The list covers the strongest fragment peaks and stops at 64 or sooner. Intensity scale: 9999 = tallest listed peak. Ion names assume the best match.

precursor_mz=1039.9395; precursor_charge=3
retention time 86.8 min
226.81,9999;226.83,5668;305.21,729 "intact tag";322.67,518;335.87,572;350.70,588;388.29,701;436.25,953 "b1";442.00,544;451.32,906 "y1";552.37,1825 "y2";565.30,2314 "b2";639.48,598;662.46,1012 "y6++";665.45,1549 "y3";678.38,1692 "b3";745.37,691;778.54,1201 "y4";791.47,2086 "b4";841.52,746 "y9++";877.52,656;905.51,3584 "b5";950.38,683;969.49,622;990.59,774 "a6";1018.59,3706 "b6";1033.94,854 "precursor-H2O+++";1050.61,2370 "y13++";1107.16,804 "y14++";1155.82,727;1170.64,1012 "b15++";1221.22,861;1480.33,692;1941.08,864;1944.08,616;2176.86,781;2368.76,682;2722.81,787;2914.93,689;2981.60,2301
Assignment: [TMTpro]-MEILNIPGYTENDK[TMTpro]LLITK[TMTpro] (prob. 0.99)
Precursor mass error: -0.3 ppm; Matched intensity: 48%; Cleavages seen: 12 of 18; Organism: Bdellovibrio bacteriovorus; Precursor neutral mass: 3116.797 Da; Order not fixed by the main ion series: P7-T10, E11-D13, K14-L15

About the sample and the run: The sample originates from Bdellovibrio bacteriovorus HD100. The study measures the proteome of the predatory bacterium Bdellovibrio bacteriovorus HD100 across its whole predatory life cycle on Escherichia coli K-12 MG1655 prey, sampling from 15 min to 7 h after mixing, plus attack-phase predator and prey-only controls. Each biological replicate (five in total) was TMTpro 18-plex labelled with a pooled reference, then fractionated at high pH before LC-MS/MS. Sample conditions: strain: HD100 and K-12 MG1655; material: cell pellet; genotype: wild type; medium: Ca/HEPES buffer. Proteolytic enzyme: trypsin. Instrument = Orbitrap Fusion Lumos.